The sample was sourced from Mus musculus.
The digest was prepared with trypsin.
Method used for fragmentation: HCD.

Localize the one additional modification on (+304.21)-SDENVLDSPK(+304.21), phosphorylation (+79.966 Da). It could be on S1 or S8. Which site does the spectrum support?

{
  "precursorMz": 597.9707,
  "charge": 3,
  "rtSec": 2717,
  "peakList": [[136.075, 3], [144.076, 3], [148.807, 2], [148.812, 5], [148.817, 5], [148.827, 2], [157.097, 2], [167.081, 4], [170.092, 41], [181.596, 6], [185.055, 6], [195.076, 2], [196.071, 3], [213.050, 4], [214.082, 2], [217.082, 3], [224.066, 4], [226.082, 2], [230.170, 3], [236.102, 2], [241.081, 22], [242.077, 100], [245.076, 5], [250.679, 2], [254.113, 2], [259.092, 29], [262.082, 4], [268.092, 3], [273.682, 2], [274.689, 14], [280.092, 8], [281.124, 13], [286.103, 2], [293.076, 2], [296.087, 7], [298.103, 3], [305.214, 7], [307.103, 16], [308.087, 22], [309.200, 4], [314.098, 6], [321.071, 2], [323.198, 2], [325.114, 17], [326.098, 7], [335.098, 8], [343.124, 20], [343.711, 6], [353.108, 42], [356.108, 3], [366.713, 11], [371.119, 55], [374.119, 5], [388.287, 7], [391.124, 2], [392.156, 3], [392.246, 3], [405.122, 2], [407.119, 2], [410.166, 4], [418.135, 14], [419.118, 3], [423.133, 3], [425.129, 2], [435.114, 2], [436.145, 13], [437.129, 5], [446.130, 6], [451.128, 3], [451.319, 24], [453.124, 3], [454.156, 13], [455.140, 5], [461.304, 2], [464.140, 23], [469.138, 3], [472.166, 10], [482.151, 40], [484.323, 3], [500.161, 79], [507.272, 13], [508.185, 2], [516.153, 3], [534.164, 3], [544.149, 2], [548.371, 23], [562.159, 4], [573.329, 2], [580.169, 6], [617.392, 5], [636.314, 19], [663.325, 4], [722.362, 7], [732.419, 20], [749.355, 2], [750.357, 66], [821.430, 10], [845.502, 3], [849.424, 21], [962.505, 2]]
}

With the modification on S8 there is a fit to b3 at 636.314, b4 at 750.357 and b5 at 849.424; with it on S1 there is not. It sits on S8: (+304.21)-SDENVLDS(+79.97)PK(+304.21).

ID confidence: confident, 99%
Peak annotations:
- 451.319: y1
- 548.371: y2
- 274.689: y2^2
- 392.246: b1
- 507.272: b2
- 636.314: b3
- 750.357: b4
- 849.424: b5
- 962.505: b6
- 617.392: y3-H3PO4
- 309.200: y3-H3PO4^2
- 732.419: y4-H3PO4
- 366.713: y4-H3PO4^2
- 845.502: y5-H3PO4
- 722.362: a4
- 821.430: a5
- 305.214: tag ion